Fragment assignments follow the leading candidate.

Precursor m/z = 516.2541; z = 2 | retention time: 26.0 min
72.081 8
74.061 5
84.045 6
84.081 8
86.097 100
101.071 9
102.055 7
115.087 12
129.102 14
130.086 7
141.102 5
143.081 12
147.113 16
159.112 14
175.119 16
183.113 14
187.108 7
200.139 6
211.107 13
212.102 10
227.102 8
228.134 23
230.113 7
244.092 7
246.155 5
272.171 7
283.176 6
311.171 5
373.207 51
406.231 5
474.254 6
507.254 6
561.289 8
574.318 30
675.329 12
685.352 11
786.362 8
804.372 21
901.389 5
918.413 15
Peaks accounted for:
immonium T: 74.061
immonium E-H2O: 84.045
immonium K-NH3: 84.081
immonium L/I: 86.097
immonium E: 102.055
y1-H2O: 129.102
y1-NH3: 130.086
y1: 147.113
a2: 200.139
b2-NH3: 211.107
internal-PE: 227.102
b2: 228.134
internal-NE: 244.092
y3: 373.207
y4: 474.254
y5: 561.289
y6: 675.329
y7-H2O: 786.362
y7: 804.372
y8-NH3: 901.389
y8: 918.413
Proposed sequence: LNENSTPEK
Conf.: confident
PTMs: none
Elemental formula: C42H70N12O18
Monoisotopic mass: 1030.4931 Da
Mass error: +0.5 ppm
Share of listed intensity explained: 65%
Cleavages seen: 7 of 8
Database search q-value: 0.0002
From protein: Sodium channel protein type 2 subunit alpha (Scn2a, B1AWN6)
Protein positions: 1955-1963
Stretches of unproven order: P7-E8

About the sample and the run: The analysed material came from Mus musculus. Peptides were produced with trypsin as the protease. The fragmentation method was HCD, and the measurements were made on Q Exactive Plus.